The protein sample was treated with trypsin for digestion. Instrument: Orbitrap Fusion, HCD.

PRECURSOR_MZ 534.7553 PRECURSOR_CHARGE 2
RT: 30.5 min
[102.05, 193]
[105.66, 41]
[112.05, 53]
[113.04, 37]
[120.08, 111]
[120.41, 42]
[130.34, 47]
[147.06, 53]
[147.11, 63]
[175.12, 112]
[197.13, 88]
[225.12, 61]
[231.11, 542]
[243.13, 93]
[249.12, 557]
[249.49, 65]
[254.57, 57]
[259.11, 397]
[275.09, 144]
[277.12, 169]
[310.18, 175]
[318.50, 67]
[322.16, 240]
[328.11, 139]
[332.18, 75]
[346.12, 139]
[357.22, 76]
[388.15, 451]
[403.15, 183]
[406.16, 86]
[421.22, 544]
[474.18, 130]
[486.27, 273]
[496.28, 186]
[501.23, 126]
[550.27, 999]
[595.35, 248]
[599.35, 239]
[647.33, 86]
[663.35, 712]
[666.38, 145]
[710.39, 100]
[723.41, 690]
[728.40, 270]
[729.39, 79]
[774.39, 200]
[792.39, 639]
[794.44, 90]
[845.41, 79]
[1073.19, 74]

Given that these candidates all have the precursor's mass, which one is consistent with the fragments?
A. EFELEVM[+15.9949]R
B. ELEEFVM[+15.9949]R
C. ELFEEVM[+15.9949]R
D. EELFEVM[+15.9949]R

It's A: EFELEVM[+15.9949]R. The b and y ions that match come to 9 for A, 4 for B, 5 for C and 4 for D.

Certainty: high, 99%
Peak labels: {"102.05": "a1", "120.08": "imm F", "175.12": "y1", "225.12": "int(EL-H2O)", "243.13": "int(EL)", "249.12": "a2", "259.11": "b2-H2O", "277.12": "b2", "322.16": "y2", "332.18": "y5²⁺", "388.15": "b3-H2O", "406.16": "b3", "421.22": "y3", "486.27": "y4-CH4SO", "501.23": "b4-H2O", "550.27": "y4", "599.35": "y5-CH4SO", "663.35": "y5", "728.40": "y6-CH4SO", "774.39": "y6-H2O", "792.39": "y6"}